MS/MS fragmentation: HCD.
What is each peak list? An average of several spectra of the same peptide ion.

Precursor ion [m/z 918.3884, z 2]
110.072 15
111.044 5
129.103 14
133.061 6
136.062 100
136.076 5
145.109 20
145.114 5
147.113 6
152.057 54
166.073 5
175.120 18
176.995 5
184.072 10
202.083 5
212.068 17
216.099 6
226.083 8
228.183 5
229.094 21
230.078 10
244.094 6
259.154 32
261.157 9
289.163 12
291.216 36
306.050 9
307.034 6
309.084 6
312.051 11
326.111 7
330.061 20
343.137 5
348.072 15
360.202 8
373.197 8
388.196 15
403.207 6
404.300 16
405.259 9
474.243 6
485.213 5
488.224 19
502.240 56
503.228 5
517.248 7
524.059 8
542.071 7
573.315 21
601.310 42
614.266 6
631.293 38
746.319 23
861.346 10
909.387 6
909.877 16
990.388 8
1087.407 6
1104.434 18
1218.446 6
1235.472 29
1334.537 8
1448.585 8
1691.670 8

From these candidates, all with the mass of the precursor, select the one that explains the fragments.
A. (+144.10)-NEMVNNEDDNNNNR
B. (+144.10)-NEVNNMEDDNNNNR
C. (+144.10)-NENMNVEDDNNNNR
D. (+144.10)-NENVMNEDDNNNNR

D = (+144.10)-NENVMNEDDNNNNR. Tally of matched b and y ions: 13 for A, 13 for B, 13 for C and 16 for D.

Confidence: 0.99
What each peak is: 502.240 b3, 601.310 b4, 631.293 y5, 259.154 b1, 1235.472 y10, 746.319 y6, 229.094 int(NN), 573.315 a4, 145.109 intact tag, 1104.434 y9, 175.120 y1, 909.877 p-17^2, 388.196 b2, 289.163 y2, 861.346 y7, 230.078 int(DN), 1334.537 y11, 360.202 a2, 226.083 int(EN-18), 1448.585 y12, 990.388 y8, 517.248 y4, 1087.407 y9-17, 403.207 y3, 244.094 int(EN), 216.099 int(EN-28), 1218.446 y10-17, 474.243 a3, 909.387 p-18^2, 614.266 y5-17, 485.213 b3-17, 202.083 int(DN-28), 343.137 int(NNN)